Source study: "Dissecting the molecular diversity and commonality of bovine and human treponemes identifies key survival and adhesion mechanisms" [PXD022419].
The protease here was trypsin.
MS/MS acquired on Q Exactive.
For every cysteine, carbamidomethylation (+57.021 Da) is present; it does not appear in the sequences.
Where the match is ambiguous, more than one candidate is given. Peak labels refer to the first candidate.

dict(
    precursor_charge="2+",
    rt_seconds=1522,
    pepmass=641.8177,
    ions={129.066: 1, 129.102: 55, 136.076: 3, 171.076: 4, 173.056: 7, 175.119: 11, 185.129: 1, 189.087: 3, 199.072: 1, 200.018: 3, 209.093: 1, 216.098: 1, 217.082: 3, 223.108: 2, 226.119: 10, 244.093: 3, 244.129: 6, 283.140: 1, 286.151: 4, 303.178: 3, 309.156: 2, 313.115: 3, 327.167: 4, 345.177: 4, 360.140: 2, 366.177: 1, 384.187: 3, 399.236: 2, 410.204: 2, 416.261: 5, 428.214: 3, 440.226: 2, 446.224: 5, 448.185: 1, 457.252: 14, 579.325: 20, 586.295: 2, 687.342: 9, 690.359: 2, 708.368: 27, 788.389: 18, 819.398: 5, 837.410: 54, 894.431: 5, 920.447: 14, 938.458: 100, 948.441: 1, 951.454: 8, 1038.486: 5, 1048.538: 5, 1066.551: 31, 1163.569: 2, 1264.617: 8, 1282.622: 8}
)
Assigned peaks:
  175.119 y(1)
  303.178 y(2)
  416.261 y(3)
  579.325 y(4)
  708.368 y(5)
  837.410 y(6)
  938.458 y(7)
  1066.551 y(8)
  217.082 b(2)
  345.177 b(3)
  446.224 b(4)
  286.151 y(2)-NH3
  399.236 y(3)-NH3
  690.359 y(5)-H2O
  819.398 y(6)-H2O
  410.204 y(6)-H2O^2
  920.447 y(7)-H2O
  1048.538 y(8)-H2O
  1163.569 y(9)-H2O
  199.072 b(2)-H2O
  327.167 b(3)-H2O
  428.214 b(4)-H2O
  189.087 a(2)
  1282.622 parent
  244.129 int(DK)
  360.140 int(TEE)
  136.076 immonium Y
Match: TDKTEEYLQR
Estimated confidence: confident
Alternative assignments: -
Formula: C54H87N15O21
Theoretical neutral mass: 1281.6201 Da
Precursor error: +0.6 ppm
Bond coverage: 8 of 9
Precursor neutral mass: 1281.621 Da
Apparently also in the isolation window: DGASYTTEPNAR (2+, m/z 641.29): b(2) 173.056, b(3) 244.093, y(4) 457.252, y(5) 586.295, y(6) 687.342, y(7) 788.389, y(8) 951.454, y(9) 1038.486